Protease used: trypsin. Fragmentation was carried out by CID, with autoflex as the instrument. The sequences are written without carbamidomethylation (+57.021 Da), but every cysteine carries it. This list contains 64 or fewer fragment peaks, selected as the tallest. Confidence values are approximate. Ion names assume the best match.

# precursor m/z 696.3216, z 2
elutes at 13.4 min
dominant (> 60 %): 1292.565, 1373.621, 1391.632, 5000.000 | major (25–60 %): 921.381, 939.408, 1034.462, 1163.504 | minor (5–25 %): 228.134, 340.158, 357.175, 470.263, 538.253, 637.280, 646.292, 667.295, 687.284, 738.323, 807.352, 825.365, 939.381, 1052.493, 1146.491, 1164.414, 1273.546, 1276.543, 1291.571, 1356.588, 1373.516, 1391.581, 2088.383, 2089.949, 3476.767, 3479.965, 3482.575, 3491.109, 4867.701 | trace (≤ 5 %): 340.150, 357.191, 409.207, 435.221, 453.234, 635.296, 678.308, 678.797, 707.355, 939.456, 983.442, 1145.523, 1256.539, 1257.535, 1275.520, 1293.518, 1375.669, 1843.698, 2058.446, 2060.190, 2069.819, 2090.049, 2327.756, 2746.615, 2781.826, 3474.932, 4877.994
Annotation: no ion series assigned
Candidate sequences: unknown
Neutral mass: 1390.629 Da